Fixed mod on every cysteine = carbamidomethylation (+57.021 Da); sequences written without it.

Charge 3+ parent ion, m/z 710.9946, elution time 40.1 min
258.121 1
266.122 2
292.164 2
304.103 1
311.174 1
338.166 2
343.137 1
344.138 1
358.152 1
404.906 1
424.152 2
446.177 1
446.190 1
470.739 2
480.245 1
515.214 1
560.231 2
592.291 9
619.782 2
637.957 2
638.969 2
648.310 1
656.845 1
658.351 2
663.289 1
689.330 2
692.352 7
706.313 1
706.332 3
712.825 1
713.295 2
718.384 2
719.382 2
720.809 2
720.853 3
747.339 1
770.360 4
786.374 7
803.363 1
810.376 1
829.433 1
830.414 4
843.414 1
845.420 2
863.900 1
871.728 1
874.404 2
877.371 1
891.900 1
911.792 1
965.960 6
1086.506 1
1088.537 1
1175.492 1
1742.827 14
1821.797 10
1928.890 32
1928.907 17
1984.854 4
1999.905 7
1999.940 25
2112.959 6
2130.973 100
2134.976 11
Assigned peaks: y6 = 692.352; y7 +H = 829.433; y9 +EQ = 1086.506; y10++ +P = 592.291; y12++ +EK = 720.853; y13++ +M = 786.374; y14++ +N = 843.414; y15 +G = 1742.827; y16 +W = 1928.890; y17 +A = 1999.940; b4 = 446.190; b5 +N = 560.231; b16 = 1821.797; b17 +Y = 1984.854; y2-H2O = 292.164; y6-NH3++ = 338.166; y8-NH3++ = 470.739; prec = 2130.973; internal WGN = 358.152; internal PEQHVG = 648.310
ID: MAWGNMEKPEQHVGPEYK, secure
PTMs: none
Chemical formula: C94H139N25O28S2
Error: -2.0 ppm
Matched intensity: 67%
Bonds covered: 12 of 17
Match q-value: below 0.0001
Measured neutral mass: 2129.962 Da
Order not fixed by the main ion series: E7-K8, E10-Q11, V13-E16

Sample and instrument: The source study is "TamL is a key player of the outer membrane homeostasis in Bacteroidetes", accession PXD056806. The sample material stems from Flavobacterium johnsoniae. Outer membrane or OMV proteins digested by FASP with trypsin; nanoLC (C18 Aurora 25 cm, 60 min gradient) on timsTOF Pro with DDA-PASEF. Conditions of this sample: medium: CYE medium. Digest: trypsin. Which instrument? timsTOF Pro.